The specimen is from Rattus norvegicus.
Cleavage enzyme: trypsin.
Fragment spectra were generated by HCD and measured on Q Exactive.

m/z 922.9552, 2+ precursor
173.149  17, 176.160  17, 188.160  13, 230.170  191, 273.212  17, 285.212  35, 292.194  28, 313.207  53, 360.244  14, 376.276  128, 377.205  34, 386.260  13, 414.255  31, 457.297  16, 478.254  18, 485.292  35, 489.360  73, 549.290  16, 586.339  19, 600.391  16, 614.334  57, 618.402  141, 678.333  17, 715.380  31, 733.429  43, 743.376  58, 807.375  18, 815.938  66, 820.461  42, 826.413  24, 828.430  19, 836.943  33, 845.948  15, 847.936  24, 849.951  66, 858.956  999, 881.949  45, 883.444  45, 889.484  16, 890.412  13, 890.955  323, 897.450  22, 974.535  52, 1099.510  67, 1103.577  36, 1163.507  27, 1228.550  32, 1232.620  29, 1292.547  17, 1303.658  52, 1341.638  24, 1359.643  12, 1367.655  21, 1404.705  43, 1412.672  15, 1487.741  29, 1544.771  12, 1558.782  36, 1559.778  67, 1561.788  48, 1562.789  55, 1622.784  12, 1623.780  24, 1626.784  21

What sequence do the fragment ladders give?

Given a precursor m/z of 922.9552 and a charge of 2+, the neutral mass equals 1843.896 Da.

y-ion series, C-terminus onward, starting at 19.018 (water plus a proton):
y1 376.276: +357.258 = K(+229.16)
y2 489.360: +113.084 = L/I
y3 618.402: +129.042 = E
y4 733.429: +115.027 = D
y5 820.461: +87.032 = S
y 1367.655: +547.194 = a gap of unknown composition
The last y ion falls 477.25 short of MH+, which corresponds to a gap that could be M(+15.99) + T, after taking off the terminal +229.16

The b ions, taken from the N-terminus, build up from a proton (1.007):
b1 377.205: +376.198 = M(+15.99) with the terminal +229.16
b2 478.254: +101.049 = T
b3 549.290: +71.036 = A
b4 678.333: +129.043 = E
b5 807.375: +129.042 = E

Joining the ladders at b 807.375 and y 820.461: 218.07 = a gap that could be A + M(+15.99), or M + S

The steps fix (+229.16)-M(+15.99)TAEE(218.07 Da)SDELK(+229.16), where a mass stands for residues that they leave open. I and L are not distinguished.

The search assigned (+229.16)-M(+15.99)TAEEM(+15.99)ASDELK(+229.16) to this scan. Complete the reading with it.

Gap 218.07 -> M(+15.99)A (218.073)
Peptide mass: 1843.895 Da (calculated).

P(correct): 99%
Assigned peaks: y(1) 376.28, y(2) 489.36, y(3) 618.40, y(4) 733.43, y(5) 820.46, y(10) 1367.66, b(1) 377.21, b(2) 478.25, b(3) 549.29, b(4) 678.33, b(5) 807.38, y(3)-H2O 600.39, y(7)-CH4SO 974.54, y(8)-CH4SO 1103.58, y(9)-CH4SO 1232.62, y(10)-CH4SO 1303.66, y(11)-CH4SO 1404.71, b(2)-CH4SO 414.26, b(3)-CH4SO 485.29, b(4)-CH4SO 614.33, b(5)-CH4SO 743.38, b(6)-CH4SO 890.41, b(9)-CH4SO 1163.51, b(10)-CH4SO 1292.55, p-CH4SO^2 890.96, whole tag 230.17